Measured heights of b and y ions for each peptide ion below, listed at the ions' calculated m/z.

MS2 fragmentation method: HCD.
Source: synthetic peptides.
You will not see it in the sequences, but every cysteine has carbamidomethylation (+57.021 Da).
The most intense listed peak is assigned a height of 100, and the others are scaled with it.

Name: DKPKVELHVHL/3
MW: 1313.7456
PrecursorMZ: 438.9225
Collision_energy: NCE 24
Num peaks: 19
132.102 11 y1
244.129 8 b2
253.148 2 y4^2
269.161 8 y2
309.690 7 y5^2
349.198 2 b6^2
368.229 3 y3
423.745 3 y7^2
469.277 2 b4
474.269 4 b8^2
487.793 4 y8^2
505.288 5 y4
523.803 3 b9^2
536.319 100 y9^2
592.333 13 b10^2
618.372 3 y5
697.388 2 b6
747.415 4 y6
846.483 4 y7

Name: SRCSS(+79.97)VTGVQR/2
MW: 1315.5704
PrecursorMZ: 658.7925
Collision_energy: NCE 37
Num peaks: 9
175.119 100 y1
244.140 33 b2
303.178 25 y2
402.246 7 y3
404.171 15 b3
459.267 34 y4
491.203 11 b4
560.315 56 y5
659.383 25 y6

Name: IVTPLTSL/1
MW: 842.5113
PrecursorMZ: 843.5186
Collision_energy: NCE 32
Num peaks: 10
213.160 18 b2
219.134 5 y2
314.207 13 b3
320.182 22 y3
411.260 8 b4
433.266 3 y4
524.344 5 b5
530.318 100 y5
625.392 3 b6
631.366 22 y6

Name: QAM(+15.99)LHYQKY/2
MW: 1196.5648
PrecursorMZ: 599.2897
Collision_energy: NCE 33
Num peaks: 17
182.081 41 y1
200.103 20 b2
310.176 100 y2
347.138 12 b3
438.235 15 y3
460.222 16 b4
499.742 42 y7^2
508.753 15 b8^2
535.260 10 y8^2
597.281 9 b5
601.298 35 y4
738.357 45 y5
760.345 36 b6
851.441 13 y6
888.403 22 b7
998.476 22 y7
1069.514 9 y8

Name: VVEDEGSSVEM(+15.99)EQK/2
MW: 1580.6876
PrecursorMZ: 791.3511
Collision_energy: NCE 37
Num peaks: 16
147.113 10 y1
199.144 100 b2
275.171 21 y2
328.187 8 b3
404.214 14 y3
443.214 11 b4
551.249 34 y4
572.256 3 b5
680.292 40 y5
779.360 15 y6
866.392 23 y7
953.424 15 y8
1010.446 32 y9
1139.489 9 y10
1254.515 12 y11
1383.558 9 y12

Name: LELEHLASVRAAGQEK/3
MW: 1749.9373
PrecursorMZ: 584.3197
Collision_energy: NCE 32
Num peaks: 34
147.113 24 y1
243.134 100 b2
276.155 8 y2
356.218 11 b3
404.214 1 y3
429.743 2 y8^2
461.235 5 y4
473.259 8 y9^2
485.261 5 b4
496.774 2 b9^2
508.778 30 y10^2
532.273 3 y5
565.320 50 y11^2
574.825 2 b10^2
603.310 5 y6
622.320 11 b5
633.849 88 y12^2
645.862 1 b12^2
674.373 4 b13^2
698.371 50 y13^2
735.404 5 b6
738.402 11 b14^2
754.913 74 y14^2
759.411 3 y7
802.923 9 b15^2
806.441 3 b7
819.434 23 y15^2
858.479 3 y8
893.473 1 b8
945.511 8 y9
992.541 1 b9
1016.548 22 y10
1129.632 11 y11
1266.691 1 y12

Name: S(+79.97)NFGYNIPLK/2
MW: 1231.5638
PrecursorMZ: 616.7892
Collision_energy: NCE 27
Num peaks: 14
147.113 12 y1
260.197 5 y2
282.049 8 b2
357.250 74 y3
429.117 8 b3
470.334 8 y4
476.269 10 y8^2
486.138 2 b4
584.377 17 y5
747.440 21 y6
804.461 100 y7
876.329 3 b7
951.530 22 y8
1065.573 2 y9

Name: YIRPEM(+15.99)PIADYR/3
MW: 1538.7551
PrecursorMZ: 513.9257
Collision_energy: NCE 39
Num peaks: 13
175.119 10 y1
277.155 3 b2
330.179 4 b5^2
338.182 100 y2
367.695 1 y6^2
403.697 5 b6^2
433.256 8 b3
453.209 4 y3
524.246 22 y4
637.330 6 y5
659.351 39 b5
734.383 21 y6
806.387 17 b6

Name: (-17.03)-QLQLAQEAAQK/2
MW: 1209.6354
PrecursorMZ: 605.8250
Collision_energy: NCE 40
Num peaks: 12
147.113 10 y1
225.123 21 b2
275.171 10 y2
346.208 19 y3
353.182 100 b3
417.246 16 y4
466.266 9 b4
537.303 3 b5
546.288 11 y5
674.347 8 y6
745.384 18 y7
858.468 5 y8

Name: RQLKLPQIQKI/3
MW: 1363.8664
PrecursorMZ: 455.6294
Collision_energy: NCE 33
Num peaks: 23
132.102 21 y1
260.197 25 y2
263.677 3 b4^2
285.167 12 b2
320.219 52 b5^2
363.729 40 y6^2
368.745 8 b6^2
388.255 12 y3
398.251 44 b3
432.774 31 b7^2
484.319 4 y8^2
489.316 19 b8^2
501.340 16 y4
526.346 100 b4
553.346 10 b9^2
617.393 6 b10^2
629.398 10 y5
639.430 63 b5
726.451 42 y6
839.535 4 y7
864.541 11 b7
977.625 8 b8
1105.684 3 b9

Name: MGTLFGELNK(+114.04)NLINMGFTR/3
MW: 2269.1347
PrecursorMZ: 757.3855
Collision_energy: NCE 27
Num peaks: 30
175.119 6 y1
189.069 9 b2
276.167 7 y2
290.117 29 b3
403.201 8 b4
423.235 4 y3
480.257 34 y4
550.269 9 b5
603.303 2 b10^2
611.297 23 y5
654.348 7 y10^2
660.324 7 b11^2
711.370 11 y11^2
716.866 8 b12^2
725.340 100 y6
736.333 6 b7
767.912 13 y12^2
832.433 6 y13^2
838.424 67 y7
849.417 8 b8
860.944 39 y14^2
934.478 57 y15^2
951.508 19 y8
991.020 13 y16^2
1065.551 24 y9
1070.054 10 y18^2
1205.598 2 b10
1307.689 4 y10
1421.732 3 y11
1432.725 3 b12